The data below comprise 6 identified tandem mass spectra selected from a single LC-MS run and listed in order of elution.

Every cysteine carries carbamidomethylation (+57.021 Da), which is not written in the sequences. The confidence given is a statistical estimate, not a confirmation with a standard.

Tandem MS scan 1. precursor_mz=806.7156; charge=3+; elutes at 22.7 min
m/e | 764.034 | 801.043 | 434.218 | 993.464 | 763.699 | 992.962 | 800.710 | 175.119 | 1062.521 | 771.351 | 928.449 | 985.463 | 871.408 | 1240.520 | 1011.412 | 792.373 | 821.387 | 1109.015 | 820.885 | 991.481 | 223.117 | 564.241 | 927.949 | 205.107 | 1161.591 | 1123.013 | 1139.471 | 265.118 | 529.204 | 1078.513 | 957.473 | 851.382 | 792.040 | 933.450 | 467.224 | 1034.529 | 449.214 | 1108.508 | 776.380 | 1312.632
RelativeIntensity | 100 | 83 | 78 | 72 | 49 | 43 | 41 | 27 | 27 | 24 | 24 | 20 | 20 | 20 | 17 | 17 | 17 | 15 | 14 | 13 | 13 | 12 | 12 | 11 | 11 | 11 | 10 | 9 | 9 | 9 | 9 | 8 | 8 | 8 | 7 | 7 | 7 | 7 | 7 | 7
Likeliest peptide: EYRDLTVGGAVTQCYRDMGAR, secure
Monoisotopic mass: 2417.1216 Da | From protein: Large ribosomal subunit protein eL20 (RpL18A, P41093) | Residues: 96-116 | Neutral mass: 2417.125 Da
Annotation:
175.119,y1
265.118,a2
434.218,y4
449.214,b3
564.241,b4
763.699,y20+++
764.034,y20+++ iso1
771.351,y14++
800.710,p-H2O+++
801.043,p-NH3+++
820.885,y15++
821.387,y15++ iso1
851.382,y7-NH3
871.408,y16++
927.949,y17++
928.449,y17++ iso1
985.463,y18++
991.481,b9
992.962,b17++
993.464,b17++ iso1
1011.412,y8-NH3
1034.529,a10
1062.521,b10
1139.471,y9-NH3
1161.591,b11
1240.520,y10-NH3

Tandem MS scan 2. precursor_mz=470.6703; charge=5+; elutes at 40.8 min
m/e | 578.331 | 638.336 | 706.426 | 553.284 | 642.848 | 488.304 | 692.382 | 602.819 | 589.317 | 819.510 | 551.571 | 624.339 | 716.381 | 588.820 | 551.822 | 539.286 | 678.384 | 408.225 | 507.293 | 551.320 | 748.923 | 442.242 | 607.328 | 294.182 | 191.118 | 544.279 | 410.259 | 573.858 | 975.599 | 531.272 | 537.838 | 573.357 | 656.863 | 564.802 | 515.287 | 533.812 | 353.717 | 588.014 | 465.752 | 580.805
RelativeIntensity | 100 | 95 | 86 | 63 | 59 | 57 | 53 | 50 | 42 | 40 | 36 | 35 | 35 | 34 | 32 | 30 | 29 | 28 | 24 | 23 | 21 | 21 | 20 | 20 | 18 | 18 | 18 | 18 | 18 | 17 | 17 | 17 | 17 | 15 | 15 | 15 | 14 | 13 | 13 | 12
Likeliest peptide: FAVRDMRQTVAVGVIKAVNFK, secure
Monoisotopic mass: 2348.3151 Da | From protein: Elongation factor 1-alpha 1 (eEF1alpha1, P08736) | Residues: 424-444 | Neutral mass: 2348.315 Da
Annotation:
191.118,a2
294.182,y2
353.717,y6++
408.225,y3
410.259,y7++
442.242,int(AVRD)
488.304,y9++
507.293,y4
537.838,y10++
544.279,b9-H2O++
553.284,b9++
573.357,y11++
573.858,y11++ iso1
578.331,y5
589.317,b5
602.819,b10++
638.336,b11++
706.426,y6
716.381,b13++
819.510,y7
975.599,y9

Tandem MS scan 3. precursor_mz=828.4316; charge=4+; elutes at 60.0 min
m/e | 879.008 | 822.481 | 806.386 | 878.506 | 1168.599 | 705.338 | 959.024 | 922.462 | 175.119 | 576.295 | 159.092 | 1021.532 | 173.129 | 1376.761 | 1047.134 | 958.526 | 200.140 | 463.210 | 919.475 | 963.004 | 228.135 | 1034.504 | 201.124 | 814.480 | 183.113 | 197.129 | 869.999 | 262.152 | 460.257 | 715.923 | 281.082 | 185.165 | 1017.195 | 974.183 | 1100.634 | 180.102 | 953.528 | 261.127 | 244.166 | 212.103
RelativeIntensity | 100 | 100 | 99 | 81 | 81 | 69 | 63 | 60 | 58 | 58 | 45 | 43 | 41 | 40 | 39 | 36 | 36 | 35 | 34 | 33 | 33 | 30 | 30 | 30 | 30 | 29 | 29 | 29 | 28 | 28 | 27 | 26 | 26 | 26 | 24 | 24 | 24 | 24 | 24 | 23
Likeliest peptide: SPLAKEVDLTYIAKVTQGFSGADLTEICQR, probable
Monoisotopic mass: 3309.6915 Da | Neutral mass: 3309.697 Da
Annotation:
175.119,y1
463.210,y3
576.295,y4
705.338,y5
806.386,y6
919.475,y7
953.528,b9
1034.504,y8

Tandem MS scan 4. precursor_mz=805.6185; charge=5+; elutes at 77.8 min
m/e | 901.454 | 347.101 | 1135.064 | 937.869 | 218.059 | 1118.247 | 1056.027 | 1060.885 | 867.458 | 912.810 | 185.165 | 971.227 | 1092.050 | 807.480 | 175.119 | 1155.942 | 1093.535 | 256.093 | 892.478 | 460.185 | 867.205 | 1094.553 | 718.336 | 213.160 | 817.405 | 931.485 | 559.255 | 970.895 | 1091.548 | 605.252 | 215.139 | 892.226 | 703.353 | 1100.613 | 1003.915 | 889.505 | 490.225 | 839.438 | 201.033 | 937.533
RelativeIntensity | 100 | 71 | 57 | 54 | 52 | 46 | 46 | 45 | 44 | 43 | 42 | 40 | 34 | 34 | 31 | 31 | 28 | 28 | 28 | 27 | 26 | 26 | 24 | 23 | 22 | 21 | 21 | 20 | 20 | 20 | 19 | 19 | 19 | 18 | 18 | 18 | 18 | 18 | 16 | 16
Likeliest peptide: GCEIVIATPGRLIDFLSAGSTNLKRCTYLVLDEADR, probable
Monoisotopic mass: 4023.0558 Da | Neutral mass: 4023.056 Da
Annotation:
175.119,y1
185.165,int(IV-CO)
213.160,int(IV)
218.059,b2
347.101,b3
460.185,b4
490.225,y4
559.255,b5
605.252,y5
718.336,y6
817.405,y7
867.458,y14-H2O++
1056.027,y18++
1060.885,y28+++
1091.548,y19++
1092.050,y19++ iso1
1118.247,y30+++
1135.064,y20++
1155.942,y31+++

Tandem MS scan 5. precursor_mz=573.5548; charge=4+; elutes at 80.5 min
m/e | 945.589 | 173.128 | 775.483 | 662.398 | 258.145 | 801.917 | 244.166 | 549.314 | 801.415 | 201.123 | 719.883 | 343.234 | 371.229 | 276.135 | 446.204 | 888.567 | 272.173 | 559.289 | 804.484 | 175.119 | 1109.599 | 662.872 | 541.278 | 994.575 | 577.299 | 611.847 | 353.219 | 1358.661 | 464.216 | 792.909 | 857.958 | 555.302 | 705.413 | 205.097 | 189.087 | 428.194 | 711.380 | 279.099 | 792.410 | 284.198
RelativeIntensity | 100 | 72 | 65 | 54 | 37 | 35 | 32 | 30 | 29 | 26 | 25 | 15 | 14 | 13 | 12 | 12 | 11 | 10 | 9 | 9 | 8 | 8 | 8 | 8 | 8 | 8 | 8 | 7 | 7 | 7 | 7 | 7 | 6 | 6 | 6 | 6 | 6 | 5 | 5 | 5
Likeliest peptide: STGFALIYDTLDFAKKFEPK, probable
Monoisotopic mass: 2290.1885 Da | From protein: 40S ribosomal protein S24 (RpS24, Q9W229) | Residues: 70-89 | Neutral mass: 2290.190 Da
Annotation:
189.087,b2
244.166,y2
276.135,int(GFA)
446.204,b5-H2O
464.216,b5
555.302,y9++
559.289,b6-H2O
577.299,b6
611.847,y10++
719.883,y12++
792.410,y13-H2O++
792.909,y13-NH3++
801.415,y13++
801.917,y13++ iso1
857.958,y14++
994.575,y8
1109.599,y9

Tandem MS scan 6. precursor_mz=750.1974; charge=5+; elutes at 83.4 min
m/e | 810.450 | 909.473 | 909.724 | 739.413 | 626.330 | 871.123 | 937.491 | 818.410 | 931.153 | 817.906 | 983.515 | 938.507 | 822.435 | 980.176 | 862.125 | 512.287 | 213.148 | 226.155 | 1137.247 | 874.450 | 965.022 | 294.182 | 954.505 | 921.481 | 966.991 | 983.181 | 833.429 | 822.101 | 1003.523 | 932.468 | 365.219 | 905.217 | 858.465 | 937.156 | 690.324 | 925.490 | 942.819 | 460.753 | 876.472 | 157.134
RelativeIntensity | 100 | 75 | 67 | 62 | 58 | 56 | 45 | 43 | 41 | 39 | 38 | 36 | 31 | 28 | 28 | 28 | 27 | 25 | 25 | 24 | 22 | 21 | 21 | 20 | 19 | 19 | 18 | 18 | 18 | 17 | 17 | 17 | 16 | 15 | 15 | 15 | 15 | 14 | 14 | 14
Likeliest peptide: IPKEQGFSSFWRGNLANVIRYFPTQALNFAFK, probable
Monoisotopic mass: 3745.9522 Da | Neutral mass: 3745.951 Da
Annotation:
226.155,int(PK)
294.182,y2
365.219,y3
512.287,y4
626.330,y5
739.413,y6
810.450,y7
817.906,b14++
818.410,b14++ iso1
822.101,b21+++
822.435,b21+++ iso1
858.465,y14++
871.123,b22+++
874.450,b15++
921.481,y8-NH3
937.156,b24+++
937.491,p++++
938.507,y8
965.022,y16++
966.991,b17++
983.181,y25+++
983.515,y25+++ iso1
1003.523,b26+++

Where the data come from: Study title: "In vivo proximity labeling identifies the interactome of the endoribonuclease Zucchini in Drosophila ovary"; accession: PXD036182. The biological source of the sample is Drosophila melanogaster. TurboID proximity labeling in Drosophila ovaries was used to map the proximal proteome of the piRNA biogenesis endoribonuclease Zucchini (Zuc). Biotinylated peptides from ovaries expressing Zuc-TurboID were compared with a control TurboID construct, here a nuclear export signal (NES) TurboID. Ovaries lysed in SDS, acetone precipitated, urea denatured, reduced, alkylated, trypsin digested; biotinylated peptides enriched on streptavidin beads and eluted with acetonitrile/TFA; label-free LC-MS/MS on Orbitrap Eclipse. Experimental condition: material: ovary; genotype: transgenic Zucchini-TurboID; treatment: bait: Zucchini-TurboID; extract: streptavidin-enriched biotinylated peptides. Digestion was done with trypsin. Instrument: Orbitrap Eclipse, HCD.